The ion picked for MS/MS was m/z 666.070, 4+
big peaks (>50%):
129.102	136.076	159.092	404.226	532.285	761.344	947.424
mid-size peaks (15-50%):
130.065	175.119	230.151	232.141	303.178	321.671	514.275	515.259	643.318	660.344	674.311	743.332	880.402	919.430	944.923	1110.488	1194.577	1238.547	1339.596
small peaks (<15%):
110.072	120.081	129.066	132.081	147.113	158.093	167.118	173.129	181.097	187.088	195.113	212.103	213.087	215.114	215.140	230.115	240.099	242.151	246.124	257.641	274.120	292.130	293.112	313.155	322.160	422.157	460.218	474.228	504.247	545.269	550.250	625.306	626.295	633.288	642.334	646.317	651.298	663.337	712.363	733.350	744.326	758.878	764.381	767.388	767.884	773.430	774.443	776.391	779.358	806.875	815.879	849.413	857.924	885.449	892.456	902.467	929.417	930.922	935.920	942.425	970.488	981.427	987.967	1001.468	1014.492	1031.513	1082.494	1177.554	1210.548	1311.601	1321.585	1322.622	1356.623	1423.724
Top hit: SRTEAESWYQTKYEELQQTAGR (confidence 99%)
Modified residues: none | Formula: C114H173N33O41 | Matched intensity: 81% | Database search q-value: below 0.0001 | From protein: Keratin, type II cytoskeletal 5 (KRT5, P13647) | Residues: 353-374 | Organism: Homo sapiens | Order taken from the database: S1-E4
Assigned peaks: 175.119 [y1] | 232.141 [y2] | 303.178 [y3] | 404.226 [y4] | 532.285 [y5] | 660.344 [y6] | 773.430 [y7] | 902.467 [y8] | 1031.513 [y9] | 1194.577 [y10] | 1423.724 [y12] | 712.363 [y12²⁺] | 776.391 [y13²⁺] | 857.924 [y14²⁺] | 474.228 [b4] | 545.269 [b5] | 674.311 [b6] | 761.344 [b7] | 947.424 [b8] | 1110.488 [b9] | 1238.547 [b10] | 1339.596 [b11] | 815.879 [b13²⁺] | 880.402 [b14²⁺] | 944.923 [b15²⁺] | 1001.468 [b16²⁺] | 158.093 [y1-NH3] | 215.114 [y2-NH3] | 514.275 [y5-H2O] | 515.259 [y5-NH3] | 257.641 [y5-H2O²⁺] | 642.334 [y6-H2O] | 643.318 [y6-NH3] | 321.671 [y6-H2O²⁺] | 322.160 [y6-NH3²⁺] | 885.449 [y8-NH3] | 1014.492 [y9-NH3] | 1177.554 [y10-NH3] | 767.388 [y13-H2O²⁺] | 767.884 [y13-NH3²⁺] | 849.413 [y14-NH3²⁺] | 743.332 [b7-H2O] | 929.417 [b8-H2O] | 1321.585 [b11-H2O] | 806.875 [b13-H2O²⁺] | 935.920 [b15-H2O²⁺] | 646.317 [a6] | 733.350 [a7] | 919.430 [a8] | 1082.494 [a9] | 1210.548 [a10] | 1311.601 [a11] | 129.066 [int(AG)] | 212.103 [int(QT-H2O)] | 230.115 [int(QT)] | 230.151 [int(TK)] | 242.151 [int(LQ)] | 246.124 [int(SW-CO)] | 274.120 [int(SW)] | 292.130 [int(YQ)] | 293.112 [int(YE)] | 422.157 [int(YEE)] | 550.250 [int(KYEE)] | 136.076 [immonium Y] | 159.092 [immonium W]

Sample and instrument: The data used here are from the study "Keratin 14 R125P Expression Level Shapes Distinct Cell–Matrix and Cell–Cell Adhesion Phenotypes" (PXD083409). The specimen is from Homo sapiens. Sample conditions: material: integrin adhesion complexes from keratinocytes; time: 72 h culture; extract: DTBP-crosslinked integrin adhesion complex isolation, in-gel trypsin digestion. Enzyme used for proteolysis: trypsin. Data were collected on Q Exactive HF.